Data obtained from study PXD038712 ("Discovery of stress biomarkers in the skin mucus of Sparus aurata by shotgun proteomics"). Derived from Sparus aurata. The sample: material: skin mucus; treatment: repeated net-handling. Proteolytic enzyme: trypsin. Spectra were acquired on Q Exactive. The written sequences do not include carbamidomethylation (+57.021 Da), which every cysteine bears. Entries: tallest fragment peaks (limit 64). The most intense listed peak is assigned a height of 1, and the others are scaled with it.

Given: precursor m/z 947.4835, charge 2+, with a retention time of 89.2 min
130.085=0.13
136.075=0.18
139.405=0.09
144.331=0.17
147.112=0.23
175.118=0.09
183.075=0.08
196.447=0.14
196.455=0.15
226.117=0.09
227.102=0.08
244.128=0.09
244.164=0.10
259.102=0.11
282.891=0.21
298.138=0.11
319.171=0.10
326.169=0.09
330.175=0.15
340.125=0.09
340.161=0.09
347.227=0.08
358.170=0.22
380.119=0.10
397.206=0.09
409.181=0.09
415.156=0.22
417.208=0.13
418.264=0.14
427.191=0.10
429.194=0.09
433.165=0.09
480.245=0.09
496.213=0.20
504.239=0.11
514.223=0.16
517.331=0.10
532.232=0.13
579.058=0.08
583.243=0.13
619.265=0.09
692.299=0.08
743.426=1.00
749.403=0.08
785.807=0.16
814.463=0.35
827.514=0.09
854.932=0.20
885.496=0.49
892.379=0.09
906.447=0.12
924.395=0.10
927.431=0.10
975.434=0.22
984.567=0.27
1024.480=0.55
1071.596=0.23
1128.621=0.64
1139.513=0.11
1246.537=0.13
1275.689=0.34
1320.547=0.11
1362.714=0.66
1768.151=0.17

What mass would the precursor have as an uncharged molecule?
The value is 1892.952 Da, the product of (m/z − 1.00728) and 2.

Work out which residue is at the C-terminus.
It is lysine (K).

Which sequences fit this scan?
SSSGGGVSFGSVAAPEVATVK [0.99]

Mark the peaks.
130.085 [y1-NH3], 147.112 [y1], 226.117 [int GVS-H2O], 227.102 [int PE], 244.128 [int GVS], 259.102 [int SGGG], 298.138 [int APE], 326.169 [int PEV], 347.227 [y3], 397.206 [int APEV], 415.156 [b6-H2O], 418.264 [y4], 433.165 [b6], 504.239 [a7], 514.223 [b7-H2O], 517.331 [y5], 532.232 [b7], 619.265 [b8], 743.426 [y7], 814.463 [y8], 885.496 [y9], 892.379 [b11-H2O], 984.567 [y10], 1071.596 [y11], 1128.621 [y12], 1275.689 [y13], 1362.714 [y14]

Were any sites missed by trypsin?
Count: 0.

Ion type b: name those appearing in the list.
b6, b7 and b8.

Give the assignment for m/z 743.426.
m/z 743.426 corresponds to y7, i.e. the last 7 residues (PEVATVK), charge 1+.